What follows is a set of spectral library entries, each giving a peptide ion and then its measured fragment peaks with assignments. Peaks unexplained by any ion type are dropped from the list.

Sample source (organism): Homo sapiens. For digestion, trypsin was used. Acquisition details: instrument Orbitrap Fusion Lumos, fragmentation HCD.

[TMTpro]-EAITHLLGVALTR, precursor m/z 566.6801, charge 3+
110.071:737 imm H
158.092:22 y1-NH3
175.119:110 y1
211.119:46 int TH-CO
223.155:42 int HL-CO
239.114:40 int TH
251.150:57 int HL
259.140:47 y2-NH3
305.214:25 tag ion
341.218:27 int LGVA
352.198:31 int ITH
372.224:31 y3-NH3
389.250:27 y3
419.741:221 b5-H2O²⁺
428.746:553 b5²⁺
434.257:94 b1
443.261:19 y4-NH3
460.287:86 y4
485.288:155 b6²⁺
490.306:62 y9²⁺
505.294:257 b2
540.829:27 y10²⁺
541.830:40 b7²⁺
559.356:76 y5
570.341:64 b8²⁺
590.383:39 a3
599.351:21 y6-NH3
616.377:655 y6
618.378:331 b3
691.431:32 a4
701.415:347 b4-H2O
712.435:29 y7-NH3
719.426:777 b4
729.461:999 y7
842.545:541 y8
856.484:56 b5
979.603:125 y9
1080.650:106 y10
1193.733:27 y11
1264.770:26 y12
Confidence: secure, 99%

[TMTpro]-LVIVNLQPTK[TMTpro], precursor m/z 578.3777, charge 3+
200.139:104 int NL-CO
214.118:100 int VN
228.134:24 int NL
242.150:37 int LQ
276.687:18 y2²⁺
305.214:42 tag ion
325.214:168 y3²⁺
327.202:47 int IVN
356.192:13 int NLQ
380.238:65 y4-H2O²⁺
390.303:28 a1
418.299:191 b1
451.320:245 y1
489.372:22 a2
517.367:563 b2
534.356:23 y2-H2O
552.367:244 y2
602.456:39 a3
630.451:884 b3
631.410:52 y3-H2O
649.420:999 y3
701.524:20 a4
729.519:414 b4
759.467:28 y4-H2O
760.452:94 y4-NH3
777.478:23 y4
815.566:41 a5
843.561:557 b5
928.650:16 a6
956.645:95 b6
1084.702:27 b7
Confidence: secure, 99%

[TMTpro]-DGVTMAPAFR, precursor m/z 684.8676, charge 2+
120.081:35 imm F
158.092:35 y1-NH3
175.119:226 y1
305.161:91 y2-NH3
305.214:42 tag ion
316.165:36 int PAF
322.187:27 y2
420.242:156 b1
473.251:213 y4-NH3
477.263:54 b2
490.277:147 y4
544.288:52 y5-NH3
548.337:48 a3
561.314:76 y5
576.331:106 b3
659.369:69 b4-H2O
675.862:67 p-H2O²⁺
677.379:149 b4
692.354:51 y6
780.425:29 a5
790.409:32 b5-H2O
793.402:110 y7
808.420:177 b5
851.462:30 a6
879.456:338 b6
892.470:31 y8
949.491:999 y9
1047.545:66 b8
Confidence: secure, 99%

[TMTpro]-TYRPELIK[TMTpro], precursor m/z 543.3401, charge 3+
136.076:999 imm Y
305.214:368 tag ion
363.217:362 b3²⁺
406.262:223 b1
451.320:886 y1
476.265:182 b5²⁺
564.404:410 y2
589.348:179 b7²⁺
677.489:214 y3
708.400:400 b3-NH3
725.426:260 b3
903.583:426 y5
934.496:271 b5-NH3
Confidence: secure, 99%